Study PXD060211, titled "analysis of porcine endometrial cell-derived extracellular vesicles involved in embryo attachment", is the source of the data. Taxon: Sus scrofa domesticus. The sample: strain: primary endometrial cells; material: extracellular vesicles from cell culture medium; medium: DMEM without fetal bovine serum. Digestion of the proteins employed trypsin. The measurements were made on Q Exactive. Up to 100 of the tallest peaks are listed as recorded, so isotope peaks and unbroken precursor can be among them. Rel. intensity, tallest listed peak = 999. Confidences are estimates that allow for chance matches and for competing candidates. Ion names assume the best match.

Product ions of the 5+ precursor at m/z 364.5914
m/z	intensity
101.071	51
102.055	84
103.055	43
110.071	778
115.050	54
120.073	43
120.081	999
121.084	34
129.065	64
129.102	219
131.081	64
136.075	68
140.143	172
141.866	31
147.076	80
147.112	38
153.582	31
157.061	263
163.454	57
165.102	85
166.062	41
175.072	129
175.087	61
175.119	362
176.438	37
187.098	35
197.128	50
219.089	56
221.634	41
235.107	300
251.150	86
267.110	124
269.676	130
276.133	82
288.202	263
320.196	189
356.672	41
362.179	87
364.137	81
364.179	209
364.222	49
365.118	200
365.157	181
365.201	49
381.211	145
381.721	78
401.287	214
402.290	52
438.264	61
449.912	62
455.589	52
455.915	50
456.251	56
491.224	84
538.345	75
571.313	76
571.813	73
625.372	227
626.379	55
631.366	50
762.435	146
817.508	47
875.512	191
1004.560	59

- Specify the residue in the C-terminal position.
  R, that is, arginine.

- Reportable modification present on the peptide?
  No modifications to list.

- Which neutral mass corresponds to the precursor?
  1817.921 Da; that is (m/z − 1.00728) times 5.

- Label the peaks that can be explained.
  y1 +R 175.119 | y2 +L 288.202 | y3 +L 401.287 | y4 +H 538.345 | y4^2 269.676 | y5 +S 625.372 | y6 +H 762.435 | y6^2 381.721 | y7 +L 875.512 | y7^2 438.264 | y8 +E 1004.560 | y9^2 +H 571.313 | y9^3 381.211 | b2 +SS 175.072 | b2-18 157.061 | a2 147.076 | int(LH) 251.150 | int(HE) 267.110 | int(FQ) 276.133 | Imm-Q 101.071 | Imm-E 102.055 | Imm-H 110.071 | Imm-F 120.081 | Imm-F M+1 121.084 | y3 M+1 402.290 | y9^2 M+1 571.813 | y5 M+1 626.379

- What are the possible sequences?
  SSDFQLHELHSHLLR
P(correct): 99%

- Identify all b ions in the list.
  b2.

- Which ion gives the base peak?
  The peak at m/z 120.081 is the ion Imm-F, which here means the immonium ion of phenylalanine.

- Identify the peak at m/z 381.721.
  The peak at m/z 381.721 is y6^2: the last 6 residues (HSHLLR), charge 2+.

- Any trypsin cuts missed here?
  None present.